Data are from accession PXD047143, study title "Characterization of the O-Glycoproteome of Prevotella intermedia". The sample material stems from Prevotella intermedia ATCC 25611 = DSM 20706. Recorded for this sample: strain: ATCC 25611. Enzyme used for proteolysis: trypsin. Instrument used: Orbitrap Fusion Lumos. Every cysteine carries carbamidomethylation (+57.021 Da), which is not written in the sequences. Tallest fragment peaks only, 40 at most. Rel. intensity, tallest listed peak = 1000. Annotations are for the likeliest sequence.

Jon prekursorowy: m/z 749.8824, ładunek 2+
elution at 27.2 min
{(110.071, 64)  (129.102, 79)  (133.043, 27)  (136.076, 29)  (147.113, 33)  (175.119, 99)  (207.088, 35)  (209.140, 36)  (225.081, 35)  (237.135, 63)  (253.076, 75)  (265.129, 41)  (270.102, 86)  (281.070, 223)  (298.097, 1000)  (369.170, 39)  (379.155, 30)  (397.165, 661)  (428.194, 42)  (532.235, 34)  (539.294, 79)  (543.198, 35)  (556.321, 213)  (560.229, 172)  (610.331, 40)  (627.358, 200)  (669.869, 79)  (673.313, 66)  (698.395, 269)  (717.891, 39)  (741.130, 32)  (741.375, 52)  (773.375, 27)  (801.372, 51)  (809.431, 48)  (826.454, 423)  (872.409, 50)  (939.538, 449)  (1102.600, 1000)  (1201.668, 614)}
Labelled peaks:
* 175.12 = y1 +R
* 556.32 = y5
* 627.36 = y6 +A
* 698.40 = y7 +A
* 826.45 = y8 +Q
* 939.54 = y9 +L
* 1102.60 = y10 +Y
* 1201.67 = y11 +V
* 669.87 = y12^2+ +H
* 298.10 = b2 +CH
* 397.17 = b3 +V
* 560.23 = b4 +Y
* 673.31 = b5 +L
* 801.37 = b6 +Q
* 872.41 = b7 +A
* 539.29 = y5-17
* 610.33 = y6-17
* 809.43 = y8-17
* 379.16 = b3-18
* 428.19 = b7-17^2+
* 133.04 = a1
* 270.10 = a2
* 369.17 = a3
* 532.24 = a4
* 773.38 = a6
* 741.38 = p-17^2+
* 209.14 = internal HV-28
* 237.14 = internal HV
* 110.07 = immonium H
* 136.08 = immonium Y
Call: CHVYLQAAPNGIR [near certain, 99%]
PTMs: only the fixed ones; Chemical formula: C65H103N21O18S; Mass error: -0.5 ppm; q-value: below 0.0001; Stretches of unproven order: P9-I12